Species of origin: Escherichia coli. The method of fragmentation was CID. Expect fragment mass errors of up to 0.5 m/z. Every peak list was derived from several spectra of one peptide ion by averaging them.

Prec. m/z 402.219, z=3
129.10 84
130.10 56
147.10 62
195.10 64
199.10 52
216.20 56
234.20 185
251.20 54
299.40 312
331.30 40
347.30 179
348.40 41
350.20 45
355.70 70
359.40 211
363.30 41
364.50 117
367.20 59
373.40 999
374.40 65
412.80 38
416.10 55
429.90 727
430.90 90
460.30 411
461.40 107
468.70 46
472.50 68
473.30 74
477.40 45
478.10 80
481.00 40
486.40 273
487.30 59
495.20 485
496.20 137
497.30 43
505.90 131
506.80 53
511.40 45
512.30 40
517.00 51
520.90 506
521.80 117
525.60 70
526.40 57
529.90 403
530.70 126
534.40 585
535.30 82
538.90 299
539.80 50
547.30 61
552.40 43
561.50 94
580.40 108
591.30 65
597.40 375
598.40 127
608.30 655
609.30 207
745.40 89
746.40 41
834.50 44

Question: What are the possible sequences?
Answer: HGGENIHIISK (prob. 99%)

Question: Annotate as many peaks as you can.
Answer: 129.10: y1-H2O; 147.10: y1; 195.10: b2; 216.20: y2-H2O; 234.20: y2; 299.40: y5++; 347.30: y3; 355.70: y6++; 373.40: b7++; 412.80: y7++; 429.90: b8++; 460.30: y4; 461.40: y4 isotope; 486.40: b9++; 495.20: b5; 496.20: b5 isotope; 505.90: y9++; 520.90: b10-H2O++; 529.90: b10++; 534.40: y10++; 580.40: y5-NH3; 591.30: b6-NH3; 597.40: y5; 598.40: y5 isotope; 608.30: b6; 609.30: b6 isotope; 745.40: b7; 746.40: b7 isotope

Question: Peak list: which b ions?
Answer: b2, b5, b6, b7, b8, b9 and b10.